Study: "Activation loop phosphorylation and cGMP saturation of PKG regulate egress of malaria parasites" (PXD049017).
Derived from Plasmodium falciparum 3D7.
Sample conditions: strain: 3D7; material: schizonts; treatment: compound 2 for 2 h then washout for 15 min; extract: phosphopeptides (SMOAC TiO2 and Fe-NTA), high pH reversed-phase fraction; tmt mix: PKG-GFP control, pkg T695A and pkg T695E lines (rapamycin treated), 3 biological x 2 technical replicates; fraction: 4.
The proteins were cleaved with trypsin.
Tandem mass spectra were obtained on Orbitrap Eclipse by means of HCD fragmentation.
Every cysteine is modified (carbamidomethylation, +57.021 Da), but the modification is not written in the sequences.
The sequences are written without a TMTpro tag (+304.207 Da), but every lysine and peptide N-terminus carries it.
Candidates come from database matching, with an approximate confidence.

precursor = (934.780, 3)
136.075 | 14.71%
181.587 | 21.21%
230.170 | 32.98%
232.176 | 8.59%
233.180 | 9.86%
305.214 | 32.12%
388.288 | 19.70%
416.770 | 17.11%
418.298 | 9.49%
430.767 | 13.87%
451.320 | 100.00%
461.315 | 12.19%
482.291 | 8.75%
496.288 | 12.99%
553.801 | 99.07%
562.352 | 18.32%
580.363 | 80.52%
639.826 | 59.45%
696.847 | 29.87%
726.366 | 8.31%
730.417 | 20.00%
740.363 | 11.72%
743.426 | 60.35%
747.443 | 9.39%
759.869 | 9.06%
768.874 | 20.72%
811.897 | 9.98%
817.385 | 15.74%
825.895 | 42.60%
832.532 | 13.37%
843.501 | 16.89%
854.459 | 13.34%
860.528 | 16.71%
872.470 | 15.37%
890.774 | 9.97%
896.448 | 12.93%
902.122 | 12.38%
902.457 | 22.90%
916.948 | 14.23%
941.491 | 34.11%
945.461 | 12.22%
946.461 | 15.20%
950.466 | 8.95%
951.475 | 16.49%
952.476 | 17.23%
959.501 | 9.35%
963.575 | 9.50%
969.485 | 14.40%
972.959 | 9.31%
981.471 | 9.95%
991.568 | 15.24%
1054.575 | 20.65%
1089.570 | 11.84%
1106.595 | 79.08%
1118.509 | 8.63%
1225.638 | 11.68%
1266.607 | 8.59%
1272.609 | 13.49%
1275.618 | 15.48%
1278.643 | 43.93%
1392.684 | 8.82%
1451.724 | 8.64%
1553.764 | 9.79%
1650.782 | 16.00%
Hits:
1. RNATLMDGDNSGNLS[Phospho]EYEK (near certain, 99%)
Mods: phosphorylation on S15
Molecular formula: C101[13C]14H187N28[15N]4O44PS
Bonds covered: 14 of 18
Source protein: Uncharacterized protein (PF3D7_0910200, Q8I350)
Position in protein: 2348-2366
Protein's organism: Plasmodium falciparum
Observed mass: 2801.318 Da
Residues the ladder does not order: N2-T4, G8-D9, L14-S15
Annotated peaks: 136.08 = imm(Y) | 305.21 = cleaved tag | 430.77 = b5(2+) | 451.32 = y1 | 461.32 = b1 | 496.29 = b6(2+) | 553.80 = b7(2+) | 562.35 = y2-18 | 580.36 = y2 | 639.83 = b9(2+) | 696.85 = b10(2+) | 730.42 = b4-17 | 740.36 = b11(2+) | 743.43 = y3 | 747.44 = b4 | 759.87 = b12-18(2+) | 768.87 = b12(2+) | 817.39 = b13-17(2+) | 825.90 = b13(2+) | 832.53 = a5 | 843.50 = b5-17 | 854.46 = y4-18 | 860.53 = b5 | 872.47 = y4 | 902.12 = p-98(3+) | 902.46 = p-98(3+) 13C | 916.95 = b15-98(2+) | 941.49 = y5-98 | 963.58 = a6 | 981.47 = b16-98(2+) | 991.57 = b6 | 1054.58 = y6-98 | 1089.57 = b7-17 | 1106.60 = b7 | 1225.64 = y8-98 | 1278.64 = b9 | 1392.68 = b10 | 1650.78 = b13